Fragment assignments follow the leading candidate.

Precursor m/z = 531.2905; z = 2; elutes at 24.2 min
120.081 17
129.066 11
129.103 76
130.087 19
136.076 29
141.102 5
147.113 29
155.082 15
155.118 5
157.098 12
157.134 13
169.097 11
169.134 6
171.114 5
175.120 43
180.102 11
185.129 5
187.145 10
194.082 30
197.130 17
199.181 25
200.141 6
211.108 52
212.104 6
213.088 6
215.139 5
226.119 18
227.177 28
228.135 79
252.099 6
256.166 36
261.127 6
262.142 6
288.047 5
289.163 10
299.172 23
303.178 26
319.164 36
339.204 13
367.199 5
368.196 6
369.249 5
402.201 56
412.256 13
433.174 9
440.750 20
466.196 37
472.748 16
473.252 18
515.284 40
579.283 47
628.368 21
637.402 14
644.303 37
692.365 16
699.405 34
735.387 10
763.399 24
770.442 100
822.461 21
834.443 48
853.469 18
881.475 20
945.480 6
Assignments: 147.11 = y1+, 262.14 = y2+, 319.16 = y3+, 466.20 = y4+, 579.28 = y5+, 692.37 = y6+, 763.40 = y7+, 834.44 = y8+, 228.14 = b2+, 299.17 = b3+, 129.10 = y1-H2O+, 130.09 = y1-NH3+, 402.20 = y4-CH4SO+, 515.28 = y5-CH4SO+, 628.37 = y6-CH4SO+, 699.41 = y7-CH4SO+, 770.44 = y8-CH4SO+, 945.48 = y9-NH3+, 472.75 = y9-H2O++, 211.11 = b2-NH3+, 200.14 = a2+, 256.17 = AAI internal, 369.25 = AAIL internal, 433.17 = LM[Oxidation]GD internal, 473.25 = y9-H2O++ 13C
Assignment: VQAAILM[Oxidation]GDK
Conf.: firm
Precursor error: +7.3 ppm; Neutral mass: 1060.566 Da; Peptide ends: one end was not made by the enzyme; Order not shown by the fragments: V1-Q2

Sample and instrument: This sample is of Homo sapiens origin. Experimental condition: strain: HEK293T; material: cells; genotype: Flag-YAP with HA-TAK1 kinase-dead overexpression; extract: anti-Flag immunoprecipitate (YAP). Protease used: trypsin. Spectra were recorded on LTQ Orbitrap Elite using HCD fragmentation.